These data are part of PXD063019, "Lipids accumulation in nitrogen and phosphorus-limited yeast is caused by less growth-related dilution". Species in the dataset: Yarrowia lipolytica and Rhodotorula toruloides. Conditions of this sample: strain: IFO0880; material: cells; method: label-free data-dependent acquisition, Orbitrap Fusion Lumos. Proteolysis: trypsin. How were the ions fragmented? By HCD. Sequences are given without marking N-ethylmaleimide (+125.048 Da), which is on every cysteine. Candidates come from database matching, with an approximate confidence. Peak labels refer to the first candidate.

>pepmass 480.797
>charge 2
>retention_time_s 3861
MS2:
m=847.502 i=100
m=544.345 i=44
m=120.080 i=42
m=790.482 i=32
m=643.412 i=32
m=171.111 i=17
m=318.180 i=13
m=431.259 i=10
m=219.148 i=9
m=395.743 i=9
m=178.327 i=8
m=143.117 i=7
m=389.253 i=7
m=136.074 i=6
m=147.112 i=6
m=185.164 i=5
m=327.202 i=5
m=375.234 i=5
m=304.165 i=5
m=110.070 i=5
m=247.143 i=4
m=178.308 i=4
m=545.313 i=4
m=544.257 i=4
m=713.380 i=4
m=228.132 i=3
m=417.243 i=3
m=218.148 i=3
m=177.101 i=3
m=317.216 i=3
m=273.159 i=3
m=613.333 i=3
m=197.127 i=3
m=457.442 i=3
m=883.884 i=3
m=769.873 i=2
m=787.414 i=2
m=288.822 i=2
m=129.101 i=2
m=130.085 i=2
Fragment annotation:
- y1, 147.11
- y2, 218.15
- y3, 317.22
- y4, 431.26
- y5, 544.35
- y6, 643.41
- y7, 790.48
- y7++, 395.74
- y8, 847.50
- b2, 171.11
- b3, 318.18
- b4, 417.24
- y1-H2O, 129.10
- y1-NH3, 130.09
- a2, 143.12
- a4, 389.25
- internal-FV-CO, 219.15
- internal-LN, 228.13
- internal-FV, 247.14
- internal-GFV, 304.17
- internal-VLN, 327.20
- imm F, 120.08
What it could be: {"IGFVLNVAK": "99%"}
Mods: none
Theoretical neutral mass: 959.5804 Da
Matched intensity: 84%
Bonds covered: 8 of 8
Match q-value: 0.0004
Neutral mass: 959.579 Da